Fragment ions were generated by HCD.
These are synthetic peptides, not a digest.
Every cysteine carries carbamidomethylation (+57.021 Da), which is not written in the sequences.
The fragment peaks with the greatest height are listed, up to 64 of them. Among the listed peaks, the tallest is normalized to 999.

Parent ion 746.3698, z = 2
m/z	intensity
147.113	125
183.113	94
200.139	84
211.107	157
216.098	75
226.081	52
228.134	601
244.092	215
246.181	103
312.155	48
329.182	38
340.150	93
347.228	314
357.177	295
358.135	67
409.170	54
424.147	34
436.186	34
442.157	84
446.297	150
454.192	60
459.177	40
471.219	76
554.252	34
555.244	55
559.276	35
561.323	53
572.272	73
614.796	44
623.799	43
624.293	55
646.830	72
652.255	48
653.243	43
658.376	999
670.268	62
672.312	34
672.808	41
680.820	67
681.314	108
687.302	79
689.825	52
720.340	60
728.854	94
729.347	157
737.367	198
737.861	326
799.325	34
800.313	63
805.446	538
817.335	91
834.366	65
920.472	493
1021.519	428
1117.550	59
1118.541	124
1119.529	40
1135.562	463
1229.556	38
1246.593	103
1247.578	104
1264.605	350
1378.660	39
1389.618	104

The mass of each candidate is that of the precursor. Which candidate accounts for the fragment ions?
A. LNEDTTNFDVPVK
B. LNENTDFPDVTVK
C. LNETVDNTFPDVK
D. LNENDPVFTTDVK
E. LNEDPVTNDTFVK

Select B (LNENTDFPDVTVK). Looking at matched b and y ions, we get 8 for A, 18 for B, 9 for C, 10 for D and 8 for E.

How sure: 0.99
Fragment assignments: 147.113 y1, 246.181 y2, 347.228 y3, 446.297 y4, 561.323 y5, 658.376 y6, 805.446 y7, 920.472 y8, 1021.519 y9, 1135.562 y10, 1264.605 y11, 1378.660 y12, 689.825 y12^2+, 228.134 b2, 357.177 b3, 471.219 b4, 572.272 b5, 834.366 b7, 1117.550 y10-H2O, 1118.541 y10-NH3, 559.276 y10-H2O^2+, 1246.593 y11-H2O, 1247.578 y11-NH3, 623.799 y11-H2O^2+, 624.293 y11-NH3^2+, 680.820 y12-H2O^2+, 681.314 y12-NH3^2+, 211.107 b2-NH3, 340.150 b3-NH3, 454.192 b4-NH3, 554.252 b5-H2O, 555.244 b5-NH3, 670.268 b6-NH3, 817.335 b7-NH3, 200.139 a2, 329.182 a3, 737.367 precursor-H2O^2+, 737.861 precursor-NH3^2+, 216.098 int NT, 226.081 int NE-H2O, 244.092 int NE, 312.155 int PDV, 358.135 int NEN